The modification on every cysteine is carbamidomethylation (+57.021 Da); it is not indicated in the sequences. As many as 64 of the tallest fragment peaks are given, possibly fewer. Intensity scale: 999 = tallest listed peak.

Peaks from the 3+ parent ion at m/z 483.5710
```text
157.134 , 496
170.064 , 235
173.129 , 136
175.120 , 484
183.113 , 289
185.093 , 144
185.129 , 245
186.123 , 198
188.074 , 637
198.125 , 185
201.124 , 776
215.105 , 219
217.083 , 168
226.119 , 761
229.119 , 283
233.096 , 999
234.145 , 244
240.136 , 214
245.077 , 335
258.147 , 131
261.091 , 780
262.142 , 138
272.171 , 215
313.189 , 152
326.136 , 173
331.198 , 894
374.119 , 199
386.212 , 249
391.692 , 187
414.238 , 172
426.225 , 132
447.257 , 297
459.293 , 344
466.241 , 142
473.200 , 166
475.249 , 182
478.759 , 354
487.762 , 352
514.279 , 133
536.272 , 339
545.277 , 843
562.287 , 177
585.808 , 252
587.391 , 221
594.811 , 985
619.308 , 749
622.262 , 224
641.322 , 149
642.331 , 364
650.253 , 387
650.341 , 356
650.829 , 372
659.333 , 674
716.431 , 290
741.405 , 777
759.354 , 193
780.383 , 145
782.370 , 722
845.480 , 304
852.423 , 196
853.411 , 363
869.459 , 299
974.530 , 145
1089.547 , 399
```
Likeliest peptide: MEVDEEEKKPSK
Confidence: 0.99
Formula: C60H101N15O24S; Monoisotopic mass: 1447.6865 Da; Error: +3.2 ppm; Explained intensity: 50%; Bonds covered: 10 of 11; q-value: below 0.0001; Protein: 26S proteasome non-ATPase regulatory subunit 1 (A0A8R2AM35); Protein positions: 867-878; Protein's organism: Bombyx mori; Neutral mass: 1447.691 Da; Residues whose order the peaks leave open: S11-K12
Interpreted peaks:
* 234.145 = y_2
* 331.198 = y_3
* 459.293 = y_4
* 587.391 = y_5
* 716.431 = y_6
* 845.480 = y_7
* 974.530 = y_8
* 487.762 = y_8 2+
* 1089.547 = y_9
* 545.277 = y_9 2+
* 594.811 = y_10 2+
* 659.333 = y_11 2+
* 261.091 = b_2
* 313.189 = y_3-H2O
* 414.238 = y_7-H2O 2+
* 478.759 = y_8-H2O 2+
* 536.272 = y_9-H2O 2+
* 585.808 = y_10-H2O 2+
* 233.096 = a_2
* 185.093 = PS internal
* 201.124 = EV-CO internal
* 215.105 = VD internal
* 217.083 = DE-CO internal
* 229.119 = EV internal
* 240.136 = EK-H2O internal
* 245.077 = DE internal
* 258.147 = EK internal
* 374.119 = DEE internal
Probably mixed in: LAYGDGKDK, charge 2, m/z 483.75; its peaks: b_2 185.129, y_2 262.142, y_4 447.257, y_5 562.287, y_6 619.308, y_7 782.370, y_8 853.411

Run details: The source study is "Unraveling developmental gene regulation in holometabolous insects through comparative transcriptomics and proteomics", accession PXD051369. The biological source of the sample is Bombyx mori. Digestion protease: trypsin. Mass spectrometer Orbitrap Exploris 480, fragmentation HCD.